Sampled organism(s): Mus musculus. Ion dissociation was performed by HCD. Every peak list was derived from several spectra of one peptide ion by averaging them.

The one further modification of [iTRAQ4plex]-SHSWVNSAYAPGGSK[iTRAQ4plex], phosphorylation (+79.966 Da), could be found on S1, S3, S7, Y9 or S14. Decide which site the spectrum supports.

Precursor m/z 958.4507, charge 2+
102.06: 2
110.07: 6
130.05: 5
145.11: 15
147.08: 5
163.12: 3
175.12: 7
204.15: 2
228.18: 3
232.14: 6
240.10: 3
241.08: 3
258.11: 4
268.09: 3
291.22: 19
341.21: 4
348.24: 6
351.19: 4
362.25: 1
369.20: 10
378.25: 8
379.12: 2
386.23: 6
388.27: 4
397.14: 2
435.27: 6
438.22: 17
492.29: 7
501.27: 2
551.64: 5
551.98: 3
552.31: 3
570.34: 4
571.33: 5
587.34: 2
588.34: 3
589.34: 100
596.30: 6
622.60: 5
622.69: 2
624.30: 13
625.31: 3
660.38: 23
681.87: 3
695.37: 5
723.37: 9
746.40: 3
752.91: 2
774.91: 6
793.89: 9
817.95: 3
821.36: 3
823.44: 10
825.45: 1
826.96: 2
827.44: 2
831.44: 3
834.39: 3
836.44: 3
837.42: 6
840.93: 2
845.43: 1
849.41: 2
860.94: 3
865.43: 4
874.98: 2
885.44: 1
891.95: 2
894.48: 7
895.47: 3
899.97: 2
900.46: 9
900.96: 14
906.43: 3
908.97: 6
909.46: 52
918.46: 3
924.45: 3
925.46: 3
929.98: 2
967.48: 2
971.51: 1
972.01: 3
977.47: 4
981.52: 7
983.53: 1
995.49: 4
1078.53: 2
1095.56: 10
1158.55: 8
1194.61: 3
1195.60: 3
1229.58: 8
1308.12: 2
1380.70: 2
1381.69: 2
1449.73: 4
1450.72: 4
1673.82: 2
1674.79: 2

S3, not S1, is consistent with b_1 at 232.14 and b_2 at 369.20. y_9 at 981.52, y_10 at 1095.56 and y_12 at 1380.70: consistent with S3, not with S7. The evidence from y_7 at 823.44, y_8 at 894.48 and y_10 at 1095.56 fits S3 and not Y9. Assigned site S3: [iTRAQ4plex]-SHS[Phospho]WVNSAYAPGGSK[iTRAQ4plex].

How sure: 0.99
Fragment ions:
ion	m/z
imm(H)	110.07
tag ion	145.11
a_1	204.15
b_1	232.14
y_1	291.22
a_2	341.21
b_2-H2O	351.19
b_2	369.20
y_2	378.25
y_3	435.27
b_3-H3PO4	438.22
y_4	492.29
y_5-H2O	571.33
y_5	589.34
b_4-H3PO4	624.30
b_4-H3PO4 iso1	625.31
y_6	660.38
b_5-H3PO4	723.37
y_14-H3PO4²⁺	793.89
y_7	823.44
b_6-H3PO4	837.42
y_8	894.48
precursor-H3PO4²⁺	909.46
b_7-H3PO4	924.45
b_7-H3PO4 iso1	925.46
y_9	981.52
b_8-H3PO4	995.49
y_10-NH3	1078.53
y_10	1095.56
b_9-H3PO4	1158.55
b_10-H3PO4	1229.58
y_12	1380.70
y_12 iso1	1381.69
y_13-H3PO4	1449.73
y_13-H3PO4 iso1	1450.72